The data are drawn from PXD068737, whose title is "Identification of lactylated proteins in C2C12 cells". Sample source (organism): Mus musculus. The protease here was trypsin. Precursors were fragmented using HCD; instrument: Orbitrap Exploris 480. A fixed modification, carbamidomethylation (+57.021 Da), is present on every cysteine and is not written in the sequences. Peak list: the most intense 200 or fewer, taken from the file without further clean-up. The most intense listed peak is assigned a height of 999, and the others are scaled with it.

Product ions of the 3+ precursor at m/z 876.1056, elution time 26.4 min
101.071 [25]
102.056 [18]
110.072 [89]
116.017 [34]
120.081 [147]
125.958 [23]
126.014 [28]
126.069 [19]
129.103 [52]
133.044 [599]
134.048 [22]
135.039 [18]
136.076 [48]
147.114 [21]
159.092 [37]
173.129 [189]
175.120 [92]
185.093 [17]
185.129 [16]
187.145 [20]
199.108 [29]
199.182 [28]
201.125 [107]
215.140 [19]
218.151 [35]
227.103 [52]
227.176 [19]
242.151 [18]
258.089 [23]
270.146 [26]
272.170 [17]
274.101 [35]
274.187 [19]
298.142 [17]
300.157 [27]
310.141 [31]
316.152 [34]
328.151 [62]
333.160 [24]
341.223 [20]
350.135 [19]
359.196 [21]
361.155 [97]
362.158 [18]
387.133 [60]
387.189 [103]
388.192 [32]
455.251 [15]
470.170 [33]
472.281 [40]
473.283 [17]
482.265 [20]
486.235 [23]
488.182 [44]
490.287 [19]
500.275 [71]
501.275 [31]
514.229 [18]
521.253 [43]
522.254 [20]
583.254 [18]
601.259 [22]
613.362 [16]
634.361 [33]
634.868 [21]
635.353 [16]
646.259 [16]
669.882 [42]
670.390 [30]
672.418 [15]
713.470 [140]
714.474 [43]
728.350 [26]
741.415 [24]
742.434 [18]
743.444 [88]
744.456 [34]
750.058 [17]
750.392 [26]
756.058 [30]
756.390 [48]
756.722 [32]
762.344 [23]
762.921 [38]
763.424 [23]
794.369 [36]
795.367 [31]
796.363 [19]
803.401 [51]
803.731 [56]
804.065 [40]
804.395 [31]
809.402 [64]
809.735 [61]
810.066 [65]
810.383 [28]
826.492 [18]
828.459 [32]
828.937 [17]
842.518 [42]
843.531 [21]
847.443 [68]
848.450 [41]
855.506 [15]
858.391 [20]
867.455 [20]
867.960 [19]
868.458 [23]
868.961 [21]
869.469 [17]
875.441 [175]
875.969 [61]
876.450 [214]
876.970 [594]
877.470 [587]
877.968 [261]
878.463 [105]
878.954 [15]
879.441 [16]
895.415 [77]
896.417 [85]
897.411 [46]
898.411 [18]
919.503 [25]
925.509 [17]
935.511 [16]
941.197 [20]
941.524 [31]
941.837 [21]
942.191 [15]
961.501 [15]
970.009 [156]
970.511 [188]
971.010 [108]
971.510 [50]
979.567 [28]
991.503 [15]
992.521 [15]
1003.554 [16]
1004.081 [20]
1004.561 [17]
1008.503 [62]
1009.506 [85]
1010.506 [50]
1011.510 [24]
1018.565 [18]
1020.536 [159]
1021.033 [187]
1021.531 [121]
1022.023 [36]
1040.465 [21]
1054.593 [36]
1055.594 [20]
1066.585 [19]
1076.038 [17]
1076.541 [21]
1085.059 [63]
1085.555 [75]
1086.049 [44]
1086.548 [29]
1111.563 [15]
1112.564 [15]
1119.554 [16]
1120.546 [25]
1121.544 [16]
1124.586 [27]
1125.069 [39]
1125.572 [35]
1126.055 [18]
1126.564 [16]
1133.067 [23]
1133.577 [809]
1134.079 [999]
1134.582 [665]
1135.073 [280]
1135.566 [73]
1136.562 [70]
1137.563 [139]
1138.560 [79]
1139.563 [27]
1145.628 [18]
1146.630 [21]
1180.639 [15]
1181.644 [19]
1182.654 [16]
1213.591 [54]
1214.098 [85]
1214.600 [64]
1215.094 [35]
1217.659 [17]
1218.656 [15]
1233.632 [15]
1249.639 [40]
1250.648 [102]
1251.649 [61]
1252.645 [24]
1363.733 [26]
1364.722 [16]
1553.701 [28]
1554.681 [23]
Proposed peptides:
1) SLCPETWPMWAGRPQ(deam)DGVAVLVR (very likely, 95%)
Theoretical neutral mass: 2625.2832 Da
Intensity explained: 51%
Bonds covered: 12 of 22
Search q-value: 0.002
Protein: Unconventional myosin-Ic (Myo1c, Q9WTI7)
Measured neutral mass: 2625.295 Da
Residues whose order the peaks leave open: S1-L2, W7-M9, G12-R13, P14-D16, G17-L21
Fragment matches: 175.120 (y1 +R) | 274.187 (y2 +V) | 713.470 (y7) | 1054.593 (y10 +PQ(deam)D) | 634.361 (y12++ +GR) | 669.882 (y13++ +A) | 762.921 (y14++ +W) | 970.009 (y17++ +WPM) | 1020.536 (y18++ +T) | 1085.059 (y19++ +E) | 1133.577 (y20++ +P) | 756.058 (y20+++) | 1213.591 (y21++ +C) | 809.402 (y21+++) | 201.125 (b2 +SL) | 361.155 (b3 +C) | 868.458 (y16-NH3++) | 961.501 (y17-NH3++) | 1076.038 (y19-H2O++) | 1124.586 (y20-H2O++) | 1125.069 (y20-NH3++) | 173.129 (a2) | 333.160 (a3) | 310.141 (int. PET-H2O) | 328.151 (int. PET) | 387.133 (int. CPE) | 488.182 (int. CPET) | 514.229 (int. PETW) | 601.259 (int. WPMW) | 102.056 (imm(E)) | 133.044 (imm(C(cam))) | 159.092 (imm(W)) | 134.048 (imm(C(cam)) M+1) | 362.158 (b3 M+1) | 634.868 (y12++ M+1) | 714.474 (y7 M+1) | 756.390 (y20+++ M+1) | 756.722 (y20+++ M+2) | 763.424 (y14++ M+1) | 809.735 (y21+++ M+1) | 810.066 (y21+++ M+2) | 868.961 (y16-NH3++ M+1) | 869.469 (y16-NH3++ M+2) | 970.511 (y17++ M+1) | 971.010 (y17++ M+2) | 971.510 (y17++ M+3) | 1021.033 (y18++ M+1) | 1021.531 (y18++ M+2) | 1055.594 (y10 M+1) | 1076.541 (y19-H2O++ M+1) | 1085.555 (y19++ M+1) | 1086.049 (y19++ M+2) | 1086.548 (y19++ M+3) | 1125.572 (y20-NH3++ M+1) | 1134.079 (y20++ M+1) | 1134.582 (y20++ M+2) | 1135.073 (y20++ M+3) | 1214.098 (y21++ M+1) | 1214.600 (y21++ M+2) | 1215.094 (y21++ M+3)